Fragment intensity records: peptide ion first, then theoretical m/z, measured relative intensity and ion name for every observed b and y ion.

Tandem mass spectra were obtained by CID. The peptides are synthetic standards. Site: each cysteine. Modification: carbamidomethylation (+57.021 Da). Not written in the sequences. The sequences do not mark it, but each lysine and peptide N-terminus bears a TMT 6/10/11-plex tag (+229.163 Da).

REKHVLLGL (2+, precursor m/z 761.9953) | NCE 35
386.271 : 4.0 b1
505.319 : 20.0 b4++
514.360 : 1.0 y5
515.314 : 5.0 b2
554.853 : 49.0 b5++
611.395 : 100.0 b6++
651.419 : 2.0 y6
667.937 : 88.0 b7++
696.448 : 48.0 b8++
872.572 : 4.0 b3
1008.677 : 9.0 y7
1009.631 : 5.0 b4
1108.699 : 2.0 b5
1137.719 : 2.0 y8
1221.783 : 1.0 b6

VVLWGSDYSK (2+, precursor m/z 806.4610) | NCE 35
329.239 : 45.0 b1
376.276 : 12.0 y1
428.307 : 64.0 b2
463.308 : 13.0 y2
541.391 : 83.0 b3
626.371 : 100.0 y3
727.470 : 50.0 b4
741.398 : 13.0 y4
784.492 : 18.0 b5
828.430 : 18.0 y5
871.524 : 7.0 b6
885.452 : 94.0 y6
986.551 : 65.0 b7
1071.531 : 82.0 y7
1149.614 : 8.0 b8
1184.615 : 55.0 y8
1236.646 : 7.0 b9
1283.683 : 51.0 y9

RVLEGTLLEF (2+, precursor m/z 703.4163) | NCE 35
386.271 : 1.0 b1
443.271 : 5.0 b6++
485.340 : 6.0 b2
499.813 : 25.0 b7++
556.355 : 40.0 b8++
598.424 : 5.0 b3
620.877 : 100.0 b9++
727.466 : 6.0 b4
885.536 : 4.0 b6
998.620 : 12.0 b7
1111.704 : 11.0 b8
1240.746 : 2.0 b9

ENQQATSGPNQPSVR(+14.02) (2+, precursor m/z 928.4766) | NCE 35
288.203 : 2.0 y2
359.213 : 25.0 b1
375.235 : 3.0 y3
472.288 : 59.0 y4
473.256 : 34.0 b2
528.775 : 4.0 y10++
600.346 : 24.0 y5
601.314 : 35.0 b3
714.389 : 7.0 y6
729.373 : 84.0 b4
749.374 : 4.0 y14++
800.410 : 71.0 b5
811.442 : 41.0 y7
868.464 : 88.0 y8
901.458 : 100.0 b6
955.496 : 76.0 y9
988.490 : 43.0 b7
1045.511 : 40.0 b8
1056.543 : 66.0 y10
1127.580 : 61.0 y11
1142.564 : 9.0 b9
1255.639 : 46.0 y12
1256.607 : 47.0 b10
1383.698 : 54.0 y13
1384.665 : 98.0 b11
1481.718 : 5.0 b12
1497.740 : 32.0 y14
1568.750 : 6.0 b13
1667.819 : 28.0 b14

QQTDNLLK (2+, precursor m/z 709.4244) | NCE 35
358.229 : 24.0 b1
376.276 : 47.0 y1
486.287 : 15.0 b2
489.360 : 28.0 y2
587.335 : 10.0 b3
602.444 : 11.0 y3
702.362 : 100.0 b4
716.487 : 67.0 y4
816.405 : 17.0 b5
831.514 : 16.0 y5
929.489 : 29.0 b6
932.561 : 25.0 y6
1042.573 : 48.0 b7
1060.620 : 36.0 y7

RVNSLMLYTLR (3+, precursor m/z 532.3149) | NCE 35
175.119 : 22.7 y1
193.639 : 3.1 b1++
243.174 : 2.1 b2++
288.203 : 7.2 y2
300.195 : 12.4 b3++
343.711 : 23.7 b4++
386.271 : 28.9 b1
389.251 : 20.6 y3
400.253 : 22.7 b5++
455.265 : 3.1 y7++
465.773 : 43.3 b6++
485.340 : 5.2 b2
498.781 : 12.4 y8++
522.315 : 100.0 b7++
552.314 : 61.9 y4
555.802 : 4.1 y9++
599.383 : 4.1 b3
603.847 : 82.5 b8++
605.337 : 10.3 y10++
654.371 : 82.5 b9++
665.398 : 68.0 y5
686.415 : 4.1 b4
710.913 : 28.9 b10++
796.439 : 50.5 y6
799.499 : 12.4 b5
909.523 : 17.5 y7
930.539 : 9.3 b6
996.555 : 4.1 y8
1043.623 : 9.3 b7
1110.598 : 1.0 y9
1206.687 : 3.1 b8
1307.734 : 2.1 b9

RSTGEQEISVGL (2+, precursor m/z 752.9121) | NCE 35
288.192 : 1.0 y3
386.271 : 2.0 b1
444.740 : 7.0 b6++
473.303 : 5.0 b2
488.308 : 3.0 y5
509.262 : 46.0 b7++
565.804 : 43.0 b8++
574.351 : 3.0 b3
609.320 : 100.0 b9++
617.350 : 5.0 y6
631.372 : 5.0 b4
658.854 : 78.0 b10++
687.365 : 92.0 b11++
760.415 : 10.0 b5
874.452 : 3.0 y8
888.474 : 10.0 b6
931.473 : 4.0 y9
1017.516 : 18.0 b7
1032.521 : 6.0 y10
1119.553 : 1.0 y11
1130.600 : 17.0 b8
1217.632 : 15.0 b9
1316.701 : 4.0 b10
1373.722 : 2.0 b11

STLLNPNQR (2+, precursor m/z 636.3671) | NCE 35
303.178 : 3.0 y2
317.202 : 11.0 b1
417.220 : 2.0 y3
418.250 : 19.0 b2
514.273 : 36.0 y4
531.334 : 39.0 b3
628.316 : 36.0 y5
644.418 : 32.0 b4
741.400 : 29.0 y6
758.461 : 100.0 b5
854.484 : 18.0 y7
855.514 : 11.0 b6
955.532 : 24.0 y8
969.557 : 10.0 b7
1097.615 : 11.0 b8

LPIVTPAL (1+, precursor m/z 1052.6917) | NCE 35
343.254 : 13.0 b1
401.239 : 2.0 y4
440.307 : 3.0 b2
553.391 : 21.0 b3
652.460 : 49.0 b4
710.445 : 26.0 y7
753.507 : 100.0 b5
921.597 : 13.0 b7

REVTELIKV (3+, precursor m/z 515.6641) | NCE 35
193.639 : 3.6 b1++
258.161 : 10.7 b2++
307.695 : 3.6 b3++
358.219 : 10.7 b4++
386.271 : 14.3 b1
415.781 : 8.9 y5++
422.740 : 94.6 b5++
466.305 : 21.4 y6++
475.344 : 100.0 y2
479.282 : 76.8 b6++
535.824 : 28.6 b7++
588.428 : 55.4 y3
614.382 : 1.8 b3
701.512 : 33.9 y4
714.453 : 8.9 b8++
715.430 : 3.6 b4
830.555 : 5.4 y5
844.473 : 10.7 b5
931.603 : 3.6 y6
957.557 : 16.1 b6
1030.671 : 1.8 y7
1070.641 : 5.4 b7

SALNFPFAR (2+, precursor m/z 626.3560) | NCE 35
245.642 : 7.0 y4++
246.156 : 2.0 y2
317.202 : 14.0 b1
376.198 : 2.0 y6++
388.239 : 21.0 b2
393.224 : 2.0 y3
490.277 : 27.0 y4
501.323 : 21.0 b3
615.366 : 49.0 b4
637.346 : 15.0 y5
751.389 : 29.0 y6
762.435 : 100.0 b5
859.488 : 2.0 b6
864.473 : 27.0 y7
935.510 : 32.0 y8
1006.556 : 24.0 b7
1077.593 : 28.0 b8

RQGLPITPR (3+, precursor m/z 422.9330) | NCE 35
175.119 : 10.0 y1
193.639 : 6.0 b1++
243.655 : 8.0 y4++
257.669 : 6.0 b2++
272.172 : 14.0 y2
286.179 : 25.0 b3++
292.182 : 43.0 y5++
342.721 : 39.0 b4++
373.219 : 27.0 y3
377.235 : 4.0 y7++
386.271 : 8.0 b1
391.248 : 20.0 b5++
447.790 : 22.0 b6++
486.303 : 19.0 y4
498.314 : 70.0 b7++
514.330 : 1.0 b2
546.840 : 12.0 b8++
571.351 : 6.0 b3
583.356 : 100.0 y5
684.435 : 11.0 b4
696.440 : 3.0 y6
753.462 : 5.0 y7
881.520 : 2.0 y8
894.572 : 1.0 b6

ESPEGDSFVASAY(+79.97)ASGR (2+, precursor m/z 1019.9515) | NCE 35
319.172 : 2.0 y3
359.213 : 13.0 b1
390.210 : 3.0 y4
446.245 : 17.0 b2
543.298 : 2.0 b3
633.239 : 6.0 y5
672.340 : 20.0 b4
684.285 : 1.0 y13++
704.276 : 7.0 y6
729.362 : 4.0 b5
791.308 : 22.0 y7
797.333 : 2.0 y15++
840.849 : 1.0 y16++
844.389 : 100.0 b6
862.345 : 29.0 y8
931.421 : 9.0 b7
961.414 : 39.0 y9
1078.489 : 15.0 b8
1108.482 : 7.0 y10
1177.557 : 45.0 b9
1195.514 : 78.0 y11
1248.595 : 23.0 b10
1310.541 : 3.0 y12
1335.627 : 5.0 b11
1367.563 : 17.0 y13
1406.664 : 4.0 b12
1496.605 : 4.0 y14
1593.658 : 15.0 y15
1649.693 : 3.0 b13
1680.690 : 7.0 y16
1720.730 : 2.0 b14
1864.784 : 3.0 b16